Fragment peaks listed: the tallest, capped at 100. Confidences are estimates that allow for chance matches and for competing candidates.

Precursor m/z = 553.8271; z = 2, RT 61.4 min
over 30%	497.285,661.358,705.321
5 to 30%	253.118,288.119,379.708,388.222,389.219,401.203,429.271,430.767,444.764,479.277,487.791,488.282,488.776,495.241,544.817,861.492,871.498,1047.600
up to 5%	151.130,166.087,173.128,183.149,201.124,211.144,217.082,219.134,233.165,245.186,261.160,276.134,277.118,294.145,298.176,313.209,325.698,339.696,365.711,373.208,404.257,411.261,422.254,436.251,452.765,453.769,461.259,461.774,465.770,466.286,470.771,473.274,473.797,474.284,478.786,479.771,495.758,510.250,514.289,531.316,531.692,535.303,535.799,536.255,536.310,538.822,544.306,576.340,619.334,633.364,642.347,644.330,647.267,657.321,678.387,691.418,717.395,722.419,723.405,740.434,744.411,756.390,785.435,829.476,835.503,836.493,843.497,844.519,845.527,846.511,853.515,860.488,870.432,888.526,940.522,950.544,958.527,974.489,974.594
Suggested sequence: RRFAFPLSL (confidence 0.99)
Elemental formula: C53H83N15O11
Share of listed intensity explained: 28%
Bonds covered: 7 of 8
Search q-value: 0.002
Protein's organism: Homo sapiens
Order not shown by the fragments: F3-A4
Matched peaks:
b5-NH3 661.36
b8^2 488.28
b7^2 444.76
parent-H2O^2 544.82
b7-NH3 871.50
y4 429.27
b6^2 388.22
b8-H2O^2 479.28
b6-NH3^2 379.71
b8-NH3^2 479.77
b5 678.39
b4-NH3 514.29
y2 219.13
b7-NH3^2 436.25
PLS internal 298.18
b5^2 339.70
b4 531.32
y2-H2O 201.12
y4-H2O 411.26
y5 576.34
b2 313.21
b8-NH3 958.53
b7 888.53
y8 950.54

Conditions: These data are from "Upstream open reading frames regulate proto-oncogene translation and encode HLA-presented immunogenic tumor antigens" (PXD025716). Organism: Homo sapiens. HLA class I immunoaffinity purification with pan-HLA antibody W6/32 from CD34-enriched progenitor cells; peptides separated on 25 cm PepMap nano-LC column, 90 min gradient, Orbitrap Fusion Lumos, data-dependent top-speed CID, m/z 400–650. Recorded for this sample: material: CD34-enriched hematopoietic progenitor cells from mobilized blood; clinical group: benign (no hematological malignancy); extract: HLA class I peptides (W6/32 immunoaffinity); method: nano-LC-MS/MS, Orbitrap Fusion Lumos, CID, positive. Digestion protocol: none (no protease). The technique used to fragment the peptides was CID.